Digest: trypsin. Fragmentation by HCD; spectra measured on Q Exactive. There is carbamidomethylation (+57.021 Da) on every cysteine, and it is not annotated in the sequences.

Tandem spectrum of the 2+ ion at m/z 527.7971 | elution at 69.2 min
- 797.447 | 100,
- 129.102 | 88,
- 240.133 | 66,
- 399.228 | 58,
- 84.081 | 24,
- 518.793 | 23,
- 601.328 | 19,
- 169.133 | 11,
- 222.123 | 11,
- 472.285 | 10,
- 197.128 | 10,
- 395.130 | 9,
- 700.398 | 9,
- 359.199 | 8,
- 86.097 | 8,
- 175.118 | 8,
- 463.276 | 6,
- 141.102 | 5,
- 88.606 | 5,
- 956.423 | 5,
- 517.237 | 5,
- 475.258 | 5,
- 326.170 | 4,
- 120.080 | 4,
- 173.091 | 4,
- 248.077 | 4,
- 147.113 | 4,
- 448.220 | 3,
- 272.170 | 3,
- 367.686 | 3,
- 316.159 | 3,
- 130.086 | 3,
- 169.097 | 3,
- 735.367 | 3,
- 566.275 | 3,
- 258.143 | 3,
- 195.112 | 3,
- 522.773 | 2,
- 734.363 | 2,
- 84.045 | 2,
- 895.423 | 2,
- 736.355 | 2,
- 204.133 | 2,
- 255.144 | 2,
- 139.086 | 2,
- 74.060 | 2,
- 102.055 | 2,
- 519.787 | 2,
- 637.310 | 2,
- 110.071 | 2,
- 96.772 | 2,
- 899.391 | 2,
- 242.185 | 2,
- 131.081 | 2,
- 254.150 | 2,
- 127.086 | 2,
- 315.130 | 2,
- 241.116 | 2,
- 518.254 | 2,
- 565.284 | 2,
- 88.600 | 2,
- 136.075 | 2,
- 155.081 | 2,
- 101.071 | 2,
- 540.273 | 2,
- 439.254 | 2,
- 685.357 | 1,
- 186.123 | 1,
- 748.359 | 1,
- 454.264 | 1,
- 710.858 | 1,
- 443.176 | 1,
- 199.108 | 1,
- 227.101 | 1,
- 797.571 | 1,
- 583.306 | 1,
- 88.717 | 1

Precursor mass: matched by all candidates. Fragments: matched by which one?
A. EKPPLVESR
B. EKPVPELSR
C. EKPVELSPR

Chosen: C (EKPVELSPR). Match counts for b and y ions: 6 for A, 8 for B and 12 for C.

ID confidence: secure
Assigned peaks: y1 at 175.12 | y2 at 272.17 | y3 at 359.20 | y4 at 472.29 | y5 at 601.33 | y6 at 700.40 | y7 at 797.45 | y7²⁺ at 399.23 | y8²⁺ at 463.28 | b2 at 258.14 | b4 at 454.26 | b5 at 583.31 | y2-NH3 at 255.14 | b2-H2O at 240.13 | b2-NH3 at 241.12 | b5-NH3 at 566.28 | a1 at 102.06 | precursor-H2O²⁺ at 518.79 | int. PV-CO at 169.13 | int. PV at 197.13 | int. PVE at 326.17 | int. PVEL at 439.25 | immonium E-H2O at 84.05 | immonium K-NH3 at 84.08 | immonium L/I at 86.10